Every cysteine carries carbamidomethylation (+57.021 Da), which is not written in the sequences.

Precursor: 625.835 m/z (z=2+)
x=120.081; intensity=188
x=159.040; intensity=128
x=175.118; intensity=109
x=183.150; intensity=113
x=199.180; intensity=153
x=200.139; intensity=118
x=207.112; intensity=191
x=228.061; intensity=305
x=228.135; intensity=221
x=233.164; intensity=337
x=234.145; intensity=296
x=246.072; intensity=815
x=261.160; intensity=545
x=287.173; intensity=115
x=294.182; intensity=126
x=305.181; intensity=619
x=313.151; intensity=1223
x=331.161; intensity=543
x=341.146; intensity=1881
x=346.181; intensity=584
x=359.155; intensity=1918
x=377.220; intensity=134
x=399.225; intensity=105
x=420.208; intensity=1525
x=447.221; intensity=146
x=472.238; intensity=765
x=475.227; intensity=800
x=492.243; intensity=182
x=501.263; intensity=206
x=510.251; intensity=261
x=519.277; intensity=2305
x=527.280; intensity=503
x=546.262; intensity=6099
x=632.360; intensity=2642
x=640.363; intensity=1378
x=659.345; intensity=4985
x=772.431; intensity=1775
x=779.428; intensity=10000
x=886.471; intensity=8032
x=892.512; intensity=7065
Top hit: (carb)-DSLIFLVDASK
Confidence: very likely
Lower-ranked matches: none close
Modifications: carbamylation on the N-terminus; Formula: C56H91N13O19; Calculated mass: 1249.6554 Da; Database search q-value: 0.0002; From protein: X-ray repair cross-complementing protein 6 (XRCC6, P12956); Position in protein: 36-46; Protein's organism: Homo sapiens; Measured neutral mass: 1249.655 Da; Order not fixed by the main ion series: S10-K11
Peak assignments:
x=120.081; intensity=188; assignment=imm(F)
x=159.040; intensity=128; assignment=b1
x=175.118; intensity=109; assignment=?
x=183.150; intensity=113; assignment=?
x=199.180; intensity=153; assignment=?
x=200.139; intensity=118; assignment=?
x=207.112; intensity=191; assignment=?
x=228.061; intensity=305; assignment=b2-H2O
x=228.135; intensity=221; assignment=?
x=233.164; intensity=337; assignment=internal IF-CO
x=234.145; intensity=296; assignment=y2
x=246.072; intensity=815; assignment=b2
x=261.160; intensity=545; assignment=internal IF
x=287.173; intensity=115; assignment=y3-H2O
x=294.182; intensity=126; assignment=?
x=305.181; intensity=619; assignment=y3
x=313.151; intensity=1223; assignment=?
x=331.161; intensity=543; assignment=a3
x=341.146; intensity=1881; assignment=b3-H2O
x=346.181; intensity=584; assignment=?
x=359.155; intensity=1918; assignment=b3
x=377.220; intensity=134; assignment=?
x=399.225; intensity=105; assignment=internal LVDA
x=420.208; intensity=1525; assignment=y4
x=447.221; intensity=146; assignment=?
x=472.238; intensity=765; assignment=b4
x=475.227; intensity=800; assignment=?
x=492.243; intensity=182; assignment=?
x=501.263; intensity=206; assignment=y5-H2O
x=510.251; intensity=261; assignment=?
x=519.277; intensity=2305; assignment=y5
x=527.280; intensity=503; assignment=?
x=546.262; intensity=6099; assignment=?
x=632.360; intensity=2642; assignment=y6
x=640.363; intensity=1378; assignment=?
x=659.345; intensity=4985; assignment=?
x=772.431; intensity=1775; assignment=?
x=779.428; intensity=10000; assignment=y7
x=886.471; intensity=8032; assignment=?
x=892.512; intensity=7065; assignment=y8

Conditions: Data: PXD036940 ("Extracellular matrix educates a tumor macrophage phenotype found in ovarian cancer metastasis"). The sample comes from Homo sapiens. Sample details: clinical group: ovarian cancer metastasis; extract: ECM enrichment, urea solubilization, trypsin digest. Digestion was done with trypsin. Data acquired on Q Exactive.